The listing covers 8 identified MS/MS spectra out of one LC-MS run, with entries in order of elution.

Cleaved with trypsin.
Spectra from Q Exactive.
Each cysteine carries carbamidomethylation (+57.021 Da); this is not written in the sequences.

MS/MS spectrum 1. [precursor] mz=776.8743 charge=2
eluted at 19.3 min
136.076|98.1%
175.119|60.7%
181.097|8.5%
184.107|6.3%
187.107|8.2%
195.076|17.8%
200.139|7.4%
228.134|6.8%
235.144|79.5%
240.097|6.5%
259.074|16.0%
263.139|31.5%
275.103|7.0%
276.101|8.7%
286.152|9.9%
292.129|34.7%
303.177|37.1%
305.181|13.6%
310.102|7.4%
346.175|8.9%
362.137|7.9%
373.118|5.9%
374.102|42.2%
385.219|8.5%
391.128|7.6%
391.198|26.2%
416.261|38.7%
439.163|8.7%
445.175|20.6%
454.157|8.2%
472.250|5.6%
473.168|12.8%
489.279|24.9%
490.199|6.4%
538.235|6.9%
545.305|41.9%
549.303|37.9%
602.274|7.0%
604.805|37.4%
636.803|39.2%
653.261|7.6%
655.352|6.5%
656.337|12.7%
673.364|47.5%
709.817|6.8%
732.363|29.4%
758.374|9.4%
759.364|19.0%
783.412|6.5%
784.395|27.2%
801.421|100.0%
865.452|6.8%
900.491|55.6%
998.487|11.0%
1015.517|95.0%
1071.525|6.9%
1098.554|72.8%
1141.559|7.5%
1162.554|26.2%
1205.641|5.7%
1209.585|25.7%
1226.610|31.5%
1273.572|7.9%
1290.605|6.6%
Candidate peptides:
#1 VYQM[+15.9949]DVQQELQR, secure, 99%
Share of listed intensity explained: 71%; Cleavages seen: 10 of 11
Annotation:
y6 801.421
Imm-Y 136.076
y8 1015.517
a2 235.144
y9-CH4SO 1098.554
y1 175.119
y7 900.491
y5 673.364
y4 545.305
y10-H2O^2 636.803
y3 416.261
y2 303.177
int YQ 292.129
y10-CH4SO 1226.610
b2 263.139
y6-NH3 784.395
y9 1162.554
b3 391.198
y5-NH3 656.337
y8-NH3 998.487
y2-NH3 286.152
int QM[+15.9949] 276.101
int YQM[+15.9949] 439.163
int M[+15.9949]DV 362.137
int QM[+15.9949]D 391.128
b5 653.261
int VQ-CO 200.139
b4 538.235
int VQ 228.134
y10 1290.605
y5-H2O 655.352
y6-H2O 783.412
int QM[+15.9949]DV 490.199

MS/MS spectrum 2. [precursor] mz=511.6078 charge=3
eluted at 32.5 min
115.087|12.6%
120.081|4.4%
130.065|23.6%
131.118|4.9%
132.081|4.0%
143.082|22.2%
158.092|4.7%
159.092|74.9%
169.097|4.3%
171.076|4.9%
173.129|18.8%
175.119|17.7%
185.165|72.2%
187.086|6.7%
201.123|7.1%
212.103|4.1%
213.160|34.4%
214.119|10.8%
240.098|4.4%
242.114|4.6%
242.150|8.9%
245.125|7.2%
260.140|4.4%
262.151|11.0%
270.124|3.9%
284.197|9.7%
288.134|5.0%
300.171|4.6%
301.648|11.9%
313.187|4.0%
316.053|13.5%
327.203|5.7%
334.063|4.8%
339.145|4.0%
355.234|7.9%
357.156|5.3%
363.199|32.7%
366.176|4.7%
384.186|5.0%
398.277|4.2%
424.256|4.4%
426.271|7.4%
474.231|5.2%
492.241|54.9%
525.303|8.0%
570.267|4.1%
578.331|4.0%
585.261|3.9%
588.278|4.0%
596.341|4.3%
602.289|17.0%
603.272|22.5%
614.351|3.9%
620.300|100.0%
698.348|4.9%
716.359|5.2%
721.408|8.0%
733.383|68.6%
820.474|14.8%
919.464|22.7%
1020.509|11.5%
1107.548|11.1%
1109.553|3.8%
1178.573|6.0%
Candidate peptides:
#1 LVAAASTWLQETSR, secure, 99%
Share of listed intensity explained: 78%; Cleavages seen: 12 of 13
Annotation:
y5 620.300
Imm-W 159.092
a2 185.165
y6 733.383
y4 492.241
b2 213.160
y3 363.199
y7 919.464
y5-NH3 603.272
int AA 143.082
y1 175.119
y5-H2O 602.289
int AA-CO 115.087
y5-H2O^2 301.648
y8 1020.509
y9 1107.548
y2 262.151
int AAA 214.119
b3 284.197
int LQ 242.150
b4 355.234
b5 426.271
y2-NH3 245.125
y10 1178.573
y4-H2O 474.231
y6-NH3 716.359
int TW 288.134
y1-NH3 158.092
int WL 300.171
int TW-CO 260.140
b7-H2O 596.341
a5 398.277
int VAAA 313.187
b7 614.351
int TW-H2O 270.124

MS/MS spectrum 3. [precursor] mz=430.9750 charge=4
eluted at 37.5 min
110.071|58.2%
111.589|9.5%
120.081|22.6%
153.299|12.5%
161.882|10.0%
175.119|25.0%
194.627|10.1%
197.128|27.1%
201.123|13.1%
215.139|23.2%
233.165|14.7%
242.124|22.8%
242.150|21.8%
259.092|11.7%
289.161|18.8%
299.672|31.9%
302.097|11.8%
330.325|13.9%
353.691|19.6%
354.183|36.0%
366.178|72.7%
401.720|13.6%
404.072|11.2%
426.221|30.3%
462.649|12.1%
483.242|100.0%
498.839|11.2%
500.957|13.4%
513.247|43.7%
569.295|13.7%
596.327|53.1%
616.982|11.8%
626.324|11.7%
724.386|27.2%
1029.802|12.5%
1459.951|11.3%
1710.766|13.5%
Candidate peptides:
#1 DLHFLEELQLGHNR, secure, 99%
Share of listed intensity explained: 65%; Cleavages seen: 9 of 13
Annotation:
y4 483.242
b3 366.178
Imm-H 110.071
y5 596.327
b4 513.247
y6-NH3^2 354.183
y3 426.221
y6 724.386
y1 175.119
y4^2 242.124
Imm-F 120.081
int LQ 242.150
y2 289.161
a2 201.123
b5 626.324
int EE 259.092

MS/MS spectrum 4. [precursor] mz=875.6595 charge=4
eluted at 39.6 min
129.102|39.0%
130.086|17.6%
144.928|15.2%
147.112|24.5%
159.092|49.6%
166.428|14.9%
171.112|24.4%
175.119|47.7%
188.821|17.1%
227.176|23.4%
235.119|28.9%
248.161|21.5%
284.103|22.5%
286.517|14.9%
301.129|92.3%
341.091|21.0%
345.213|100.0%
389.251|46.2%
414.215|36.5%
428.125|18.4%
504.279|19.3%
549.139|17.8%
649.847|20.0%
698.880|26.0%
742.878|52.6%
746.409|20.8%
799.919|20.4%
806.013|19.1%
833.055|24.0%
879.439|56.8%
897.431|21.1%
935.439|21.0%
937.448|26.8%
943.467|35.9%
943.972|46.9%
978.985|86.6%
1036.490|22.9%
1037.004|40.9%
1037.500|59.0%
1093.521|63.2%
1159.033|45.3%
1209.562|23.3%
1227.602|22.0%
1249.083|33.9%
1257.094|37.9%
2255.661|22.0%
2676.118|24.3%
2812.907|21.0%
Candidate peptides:
#1 WNILESDEPTENDAQCLTRPYYSNVDITR, probable, 90%
Share of listed intensity explained: 47%; Cleavages seen: 13 of 28
Annotation:
b2 301.129
y16^2 978.985
y18^2 1093.521
y14^2 879.439
y12^2 742.878
Imm-W 159.092
y1 175.119
y15^2 M+1 943.972
y3 389.251
y21^2 1257.094
b3 414.215
y15^2 943.467
int IL 227.176
y17^2 1036.490
b2-NH3 284.103
y10 1227.602
y4 504.279

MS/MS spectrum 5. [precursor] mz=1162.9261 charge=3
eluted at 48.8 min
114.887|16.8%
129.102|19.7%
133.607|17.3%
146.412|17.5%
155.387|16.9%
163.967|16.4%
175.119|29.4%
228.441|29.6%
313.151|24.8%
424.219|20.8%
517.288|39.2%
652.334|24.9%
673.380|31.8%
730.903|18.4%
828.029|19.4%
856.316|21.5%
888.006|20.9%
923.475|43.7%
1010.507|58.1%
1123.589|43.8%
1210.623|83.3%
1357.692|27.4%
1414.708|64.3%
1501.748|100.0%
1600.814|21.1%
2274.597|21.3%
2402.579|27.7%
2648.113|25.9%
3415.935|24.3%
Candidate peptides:
#1 ESGPSLVKPSQTLSLTCTVSGFSLSSYGVGWVR, probable, 90%
Share of listed intensity explained: 64%; Cleavages seen: 11 of 32
Annotation:
y14 1501.748
y11 1210.623
y13 1414.708
y9 1010.507
y10 1123.589
y8 923.475
y4 517.288
y6 673.380
y1 175.119
y12 1357.692
b7-H2O 652.334
int PSQ 313.151
y15 1600.814

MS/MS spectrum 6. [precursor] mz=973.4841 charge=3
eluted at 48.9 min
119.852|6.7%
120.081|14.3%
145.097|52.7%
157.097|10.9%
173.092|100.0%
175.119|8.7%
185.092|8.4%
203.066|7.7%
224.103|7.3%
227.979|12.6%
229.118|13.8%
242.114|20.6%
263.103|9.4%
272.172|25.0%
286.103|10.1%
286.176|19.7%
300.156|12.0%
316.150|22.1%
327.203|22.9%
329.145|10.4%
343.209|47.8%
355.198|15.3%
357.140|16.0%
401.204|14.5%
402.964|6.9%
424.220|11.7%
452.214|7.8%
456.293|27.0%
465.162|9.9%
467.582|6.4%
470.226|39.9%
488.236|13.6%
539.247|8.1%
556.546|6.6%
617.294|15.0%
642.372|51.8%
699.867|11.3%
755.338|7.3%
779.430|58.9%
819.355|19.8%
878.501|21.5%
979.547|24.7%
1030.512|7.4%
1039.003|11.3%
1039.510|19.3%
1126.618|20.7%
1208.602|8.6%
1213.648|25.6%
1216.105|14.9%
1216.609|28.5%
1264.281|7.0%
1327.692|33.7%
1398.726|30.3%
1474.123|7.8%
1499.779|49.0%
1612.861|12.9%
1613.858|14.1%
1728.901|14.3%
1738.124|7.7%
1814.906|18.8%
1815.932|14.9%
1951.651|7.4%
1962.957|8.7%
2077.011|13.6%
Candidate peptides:
#1 TALDSPSGIDFSDITANSFTVHWIAPR, secure, 99%
Share of listed intensity explained: 81%; Cleavages seen: 20 of 26
Annotation:
b2 173.092
y6 779.430
a2 145.097
y5 642.372
y13 1499.779
y3 343.209
b5-H2O 470.226
y11 1327.692
y12 1398.726
y22^2 M+1 1216.609
y4 456.293
y10 1213.648
y2 272.172
y8 979.547
int LDS 316.150
y7 878.501
y9 1126.618
int PSG 242.114
b3 286.176
y18^2 M+1 1039.510
y16 1814.906
int PSGI 355.198
int PSGIDF 617.294
y22^2 1216.105
b4 401.204
Imm-F 120.081
y14 M+1 1613.858
int LD 229.118
b5 488.236
y18 2077.011
y14 1612.861
int ALD 300.156
y18^2 1039.003
y12^2 699.867
int SP-CO 157.097
int SPSG 329.145
int DFSD 465.162
int DF 263.103
y1 175.119
int SP 185.092
int DS 203.066
int PSG-H2O 224.103

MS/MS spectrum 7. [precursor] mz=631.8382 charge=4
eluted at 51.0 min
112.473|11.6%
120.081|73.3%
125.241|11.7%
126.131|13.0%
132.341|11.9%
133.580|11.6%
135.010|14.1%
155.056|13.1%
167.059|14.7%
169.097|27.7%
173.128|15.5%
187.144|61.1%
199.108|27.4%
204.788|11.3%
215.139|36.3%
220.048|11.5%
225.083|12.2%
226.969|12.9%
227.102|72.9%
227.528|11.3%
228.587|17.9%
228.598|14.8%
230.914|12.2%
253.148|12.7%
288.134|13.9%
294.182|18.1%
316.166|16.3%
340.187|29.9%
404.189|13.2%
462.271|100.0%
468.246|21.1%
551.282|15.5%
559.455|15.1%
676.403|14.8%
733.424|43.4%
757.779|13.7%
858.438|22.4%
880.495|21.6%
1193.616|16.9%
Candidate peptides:
#1 TLVEQGFTVPEIQTTFGTIPAFK, probable, 90%
Share of listed intensity explained: 66%; Cleavages seen: 6 of 22
Annotation:
y4 462.271
Imm-F 120.081
int PE 227.102
a2 187.144
y7 733.424
b2 215.139
int PEI 340.187
int PA 169.097
int PE-CO 199.108
b8-H2O 858.438
y8 880.495
int PEIQ 468.246
y2 294.182
y11-NH3 1193.616
int PAF 316.166
y6 676.403

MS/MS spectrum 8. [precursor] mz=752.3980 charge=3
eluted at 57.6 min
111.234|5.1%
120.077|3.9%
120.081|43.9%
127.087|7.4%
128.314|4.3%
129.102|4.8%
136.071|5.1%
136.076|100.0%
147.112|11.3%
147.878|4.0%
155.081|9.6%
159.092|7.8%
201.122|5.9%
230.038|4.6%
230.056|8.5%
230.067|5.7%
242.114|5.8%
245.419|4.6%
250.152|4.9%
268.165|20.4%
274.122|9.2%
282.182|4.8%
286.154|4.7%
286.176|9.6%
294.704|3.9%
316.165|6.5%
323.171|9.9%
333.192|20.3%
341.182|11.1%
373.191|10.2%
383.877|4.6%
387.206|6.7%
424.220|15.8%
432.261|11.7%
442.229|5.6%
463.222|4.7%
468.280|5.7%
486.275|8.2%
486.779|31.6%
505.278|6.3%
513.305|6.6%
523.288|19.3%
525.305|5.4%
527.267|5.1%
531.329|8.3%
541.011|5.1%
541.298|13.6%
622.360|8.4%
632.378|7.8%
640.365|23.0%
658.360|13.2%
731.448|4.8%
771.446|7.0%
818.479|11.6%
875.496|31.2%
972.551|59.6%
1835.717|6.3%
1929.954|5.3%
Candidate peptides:
#1 ATLVCLISDFYPGSVTVVWK, secure, 99%
Share of listed intensity explained: 73%; Cleavages seen: 12 of 19
Annotation:
Imm-Y 136.076
y9 972.551
Imm-F 120.081
y9^2 486.779
y8 875.496
b3-H2O 268.165
y2 333.192
int PGSVTV 541.298
b6 658.360
y3 432.261
y7 818.479
y1 147.112
int PGSV 341.182
int LVC 373.191
b2-H2O 155.081
b3 286.176
int CL 274.122
y4 531.329
int LVCL 486.275
y5 632.378
Imm-W 159.092
b7 771.446
int CLI 387.206
y2-NH3 316.165
int IS 201.122
int PGS 242.114
int PGSVT 442.229
b5-H2O 527.267
y6 731.448
y1-H2O 129.102
int VW 286.154
int ISDF 463.222